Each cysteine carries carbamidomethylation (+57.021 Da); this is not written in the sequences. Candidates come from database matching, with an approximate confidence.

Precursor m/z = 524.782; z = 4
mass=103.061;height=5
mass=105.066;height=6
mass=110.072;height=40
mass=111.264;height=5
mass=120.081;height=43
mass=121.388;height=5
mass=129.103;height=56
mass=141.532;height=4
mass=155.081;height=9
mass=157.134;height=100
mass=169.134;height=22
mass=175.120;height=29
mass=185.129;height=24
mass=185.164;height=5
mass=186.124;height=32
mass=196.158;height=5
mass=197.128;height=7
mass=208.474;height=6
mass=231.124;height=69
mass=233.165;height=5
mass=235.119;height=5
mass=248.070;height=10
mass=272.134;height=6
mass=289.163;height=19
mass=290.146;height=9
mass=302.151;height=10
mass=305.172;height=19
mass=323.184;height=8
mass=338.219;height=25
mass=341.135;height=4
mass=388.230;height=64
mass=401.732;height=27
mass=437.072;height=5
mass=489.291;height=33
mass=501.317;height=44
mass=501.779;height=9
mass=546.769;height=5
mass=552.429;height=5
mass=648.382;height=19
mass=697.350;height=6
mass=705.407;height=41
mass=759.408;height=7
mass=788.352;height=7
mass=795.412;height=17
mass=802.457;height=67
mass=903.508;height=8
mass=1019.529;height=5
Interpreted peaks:
175.120,y1
289.163,y2
388.230,y3
501.317,y4
648.382,y5
705.407,y6
802.457,y7
401.732,y7^2
903.508,y8
697.350,y12^2
795.412,y14^2
185.129,b2
272.134,y2-NH3
489.291,b5-H2O
157.134,a2
155.081,int. PG
169.134,int. PV-CO
186.124,int. GK
197.128,int. PV
235.119,int. HP
248.070,int. SC
302.151,int. PGF
323.184,int. GKH
110.072,immonium H
120.081,immonium F
Suggested sequence: ALGKHPVSCKDTPGFIVNR
Estimated confidence: secure, 99%
Modified residues: only the fixed ones
Matched intensity: 72%
Measured neutral mass: 2095.099 Da
Order not fixed by the main ion series: A1-L2, G3-H5, P6-V7, S8-D11

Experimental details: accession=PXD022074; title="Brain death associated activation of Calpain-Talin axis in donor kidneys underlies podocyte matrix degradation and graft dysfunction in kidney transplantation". Organism of origin: Homo sapiens. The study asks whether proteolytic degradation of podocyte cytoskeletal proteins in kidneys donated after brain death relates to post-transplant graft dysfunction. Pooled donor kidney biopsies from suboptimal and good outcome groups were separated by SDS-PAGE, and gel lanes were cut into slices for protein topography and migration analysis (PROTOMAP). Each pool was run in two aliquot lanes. Sample details: run type: fraction series; material: kidney cortex biopsy, pooled; fraction: gel slice 17. The enzyme used for digestion was trypsin. Mass spectrometer: Q Exactive HF.